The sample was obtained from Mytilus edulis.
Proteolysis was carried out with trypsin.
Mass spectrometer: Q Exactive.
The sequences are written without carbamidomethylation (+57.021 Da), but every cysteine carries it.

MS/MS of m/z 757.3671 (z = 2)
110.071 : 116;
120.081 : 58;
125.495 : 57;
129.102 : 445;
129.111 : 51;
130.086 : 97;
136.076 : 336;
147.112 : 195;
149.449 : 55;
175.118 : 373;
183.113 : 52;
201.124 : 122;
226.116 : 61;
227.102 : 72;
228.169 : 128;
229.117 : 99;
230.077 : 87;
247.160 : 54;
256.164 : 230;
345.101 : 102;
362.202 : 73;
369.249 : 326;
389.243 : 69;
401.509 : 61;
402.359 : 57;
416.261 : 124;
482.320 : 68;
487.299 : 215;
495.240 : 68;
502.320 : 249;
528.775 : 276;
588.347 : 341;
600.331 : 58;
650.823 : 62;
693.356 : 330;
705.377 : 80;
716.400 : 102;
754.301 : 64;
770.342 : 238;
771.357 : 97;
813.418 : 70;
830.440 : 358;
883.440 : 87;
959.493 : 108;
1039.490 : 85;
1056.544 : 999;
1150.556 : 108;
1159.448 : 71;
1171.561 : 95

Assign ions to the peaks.
175.118	y1
201.124	a2
227.102	internal PE
229.117	b2
230.077	internal DN
345.101	internal DND
416.261	y4
487.299	y5
528.775	y10++
588.347	y6
716.400	y7
813.418	y8-NH3
830.440	y8
959.493	y9
1056.544	y10
1171.561	y11

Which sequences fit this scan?
1. IDNDPENQTAGLAR (confidence 0.99)

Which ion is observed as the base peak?
You are looking at y10 at m/z 1056.544, which corresponds to the last 10 residues (PENQTAGLAR), charge 1+.

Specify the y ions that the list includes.
y1, y4, y5, y6, y7, y8, y9, y10 and y11.

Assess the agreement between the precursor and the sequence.
Computed m/z 757.3657, giving +1.8 ppm error.